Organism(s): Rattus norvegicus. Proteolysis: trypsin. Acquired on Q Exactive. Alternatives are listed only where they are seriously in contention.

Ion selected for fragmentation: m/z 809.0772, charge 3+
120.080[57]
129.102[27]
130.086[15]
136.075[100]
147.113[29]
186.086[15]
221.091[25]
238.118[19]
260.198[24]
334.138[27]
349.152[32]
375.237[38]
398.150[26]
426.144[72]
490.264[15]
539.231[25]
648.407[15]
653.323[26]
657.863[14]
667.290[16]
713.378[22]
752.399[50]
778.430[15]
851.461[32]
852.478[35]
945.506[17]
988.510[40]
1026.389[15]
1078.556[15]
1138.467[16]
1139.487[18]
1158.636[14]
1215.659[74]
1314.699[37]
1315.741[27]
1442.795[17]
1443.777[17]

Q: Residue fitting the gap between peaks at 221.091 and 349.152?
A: The residue mass of glutamine (Q) is 128.059, which matches the gap of 128.061.

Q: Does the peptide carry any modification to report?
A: No modifications to list.

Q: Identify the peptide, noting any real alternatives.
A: YGQSTGEFLQVGGIHVVYDISR
Chance of being right: 0.99

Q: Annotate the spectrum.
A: 120.080: immonium F, 136.075: immonium Y, 186.086: internal GQ, 221.091: b2, 334.138: internal GEF, 349.152: b3, 375.237: y3, 490.264: y4, 653.323: y5, 657.863: y12(2+), 713.378: y13-17(2+), 752.399: y6, 778.430: y14(2+), 851.461: y7, 988.510: y8, 1158.636: y10, 1215.659: y11, 1314.699: y12, 1442.795: y13

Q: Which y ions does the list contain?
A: y3, y4, y5, y6, y7, y8, y10, y11, y12, y13 and y14.

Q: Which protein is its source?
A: 5'-nucleotidase (Nt5e, P21588), residues 444 to 465.

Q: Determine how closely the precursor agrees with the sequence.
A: Taking 809.0764 as the calculated m/z, the error equals +1.0 ppm.